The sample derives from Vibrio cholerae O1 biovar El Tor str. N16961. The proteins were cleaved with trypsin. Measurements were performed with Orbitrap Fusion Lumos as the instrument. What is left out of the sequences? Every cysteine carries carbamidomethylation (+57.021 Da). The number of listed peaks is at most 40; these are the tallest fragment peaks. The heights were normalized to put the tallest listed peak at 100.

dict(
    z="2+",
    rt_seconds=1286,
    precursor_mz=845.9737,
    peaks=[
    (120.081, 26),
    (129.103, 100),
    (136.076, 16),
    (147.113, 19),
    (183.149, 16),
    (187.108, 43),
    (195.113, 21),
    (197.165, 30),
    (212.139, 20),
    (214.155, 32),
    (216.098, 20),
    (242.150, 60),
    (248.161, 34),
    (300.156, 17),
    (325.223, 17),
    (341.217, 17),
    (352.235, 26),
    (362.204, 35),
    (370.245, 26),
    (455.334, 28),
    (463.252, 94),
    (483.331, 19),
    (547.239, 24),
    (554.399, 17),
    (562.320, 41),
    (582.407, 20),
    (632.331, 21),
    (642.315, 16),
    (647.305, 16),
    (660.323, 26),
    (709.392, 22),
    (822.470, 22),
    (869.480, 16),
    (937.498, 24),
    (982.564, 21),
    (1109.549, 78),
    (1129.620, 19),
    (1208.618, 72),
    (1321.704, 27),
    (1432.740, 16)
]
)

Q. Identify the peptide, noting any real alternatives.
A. KIQIVGDDLFVTNTK, confident, 99%

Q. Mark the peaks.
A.
129.103: y_1-18
463.252: y_4
1109.549: y_10
1208.618: y_11
242.150: int(IQ)
562.320: y_5
362.204: y_3
248.161: y_2
214.155: int(IQ-28)
455.334: a_4
1321.704: y_12
120.081: imm(F)
370.245: b_3
352.235: b_3-18
937.498: y_8
709.392: y_6
822.470: y_7
982.564: b_9
216.098: int(TN)
1129.620: b_10
147.113: y_1
483.331: b_4
341.217: int(QIV)
869.480: b_8
1432.740: y_13-17